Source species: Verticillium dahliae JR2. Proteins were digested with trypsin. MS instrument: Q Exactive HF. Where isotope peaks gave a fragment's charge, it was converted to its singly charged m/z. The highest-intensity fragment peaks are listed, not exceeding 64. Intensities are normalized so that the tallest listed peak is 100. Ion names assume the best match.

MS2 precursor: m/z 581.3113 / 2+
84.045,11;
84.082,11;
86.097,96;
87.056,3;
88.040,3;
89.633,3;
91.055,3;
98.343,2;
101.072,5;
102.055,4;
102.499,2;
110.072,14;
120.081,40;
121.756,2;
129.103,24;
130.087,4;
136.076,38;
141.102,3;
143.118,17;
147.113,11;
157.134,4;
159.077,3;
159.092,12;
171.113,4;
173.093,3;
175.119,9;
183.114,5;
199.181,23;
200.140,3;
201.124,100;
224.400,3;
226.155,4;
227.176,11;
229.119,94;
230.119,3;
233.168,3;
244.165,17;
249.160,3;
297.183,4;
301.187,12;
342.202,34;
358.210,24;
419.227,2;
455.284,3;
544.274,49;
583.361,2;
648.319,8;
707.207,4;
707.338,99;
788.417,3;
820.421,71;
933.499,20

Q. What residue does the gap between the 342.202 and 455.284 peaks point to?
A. Subtraction gives 113.082, which matches the residue mass of leucine or isoleucine (L/I) (113.084).

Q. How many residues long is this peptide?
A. Number of residues: 11.

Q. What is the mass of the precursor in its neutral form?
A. Neutral mass: 1160.608 Da; formula: (m/z − 1.00728) × 2.

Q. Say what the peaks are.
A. [(147.113, "y1"), (244.165, "y2"), (301.187, "y3"), (358.210, "y4"), (544.274, "y6"), (707.338, "y7"), (820.421, "y8"), (933.499, "y9"), (229.119, "b2"), (342.202, "b3"), (455.284, "b4"), (129.103, "y1-H2O"), (130.087, "y1-NH3"), (226.155, "y2-H2O"), (88.040, "a1"), (201.124, "a2"), (199.181, "internal LL-CO"), (227.176, "internal LL"), (84.045, "imm. E-H2O"), (84.082, "imm. K-NH3"), (86.097, "imm. L/I"), (102.055, "imm. E"), (136.076, "imm. Y")]

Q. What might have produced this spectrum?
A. DLLLYGEGGPK
P(correct): 0.99

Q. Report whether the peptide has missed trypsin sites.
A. Count: 0.

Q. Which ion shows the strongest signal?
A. The signal at m/z 201.124 is annotated a2: the first 2 residues (DL), charge 1+, minus CO.

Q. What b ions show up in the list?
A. b2, b3 and b4.